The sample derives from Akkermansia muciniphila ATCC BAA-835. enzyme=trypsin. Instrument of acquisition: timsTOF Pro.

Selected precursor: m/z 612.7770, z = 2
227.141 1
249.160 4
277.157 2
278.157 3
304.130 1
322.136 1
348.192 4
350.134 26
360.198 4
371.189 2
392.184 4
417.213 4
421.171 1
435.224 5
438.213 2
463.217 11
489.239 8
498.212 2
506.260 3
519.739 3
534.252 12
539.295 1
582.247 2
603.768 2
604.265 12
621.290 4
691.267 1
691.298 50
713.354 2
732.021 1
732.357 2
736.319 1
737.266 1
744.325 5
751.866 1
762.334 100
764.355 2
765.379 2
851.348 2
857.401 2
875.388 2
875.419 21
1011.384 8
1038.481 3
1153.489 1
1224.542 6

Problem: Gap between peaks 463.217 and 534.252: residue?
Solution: Peak-to-peak difference 71.035; matches alanine (A), residue mass 71.037.

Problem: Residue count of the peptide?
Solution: The peptide has 11 residues.

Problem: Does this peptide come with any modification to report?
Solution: No, none to report.

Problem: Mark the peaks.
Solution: 360.20 is y3, 489.24 is y4, 604.27 is y5, 691.30 is y6, 762.33 is y7, 875.42 is y8, 438.21 is y8(2+), 1038.48 is y9, 519.74 is y9(2+), 350.13 is b3, 463.22 is b4, 534.25 is b5, 621.29 is b6, 736.32 is b7, 744.33 is y7-18, 857.40 is y8-18, 322.14 is a3, 435.22 is a4, 506.26 is a5, 603.77 is precursor-18(2+), 1224.54 is precursor, 348.19 is YLA internal

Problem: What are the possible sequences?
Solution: ADYLASDEGQR, probability 0.99

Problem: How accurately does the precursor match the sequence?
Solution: Expected m/z 612.7782; deviation -2.0 ppm.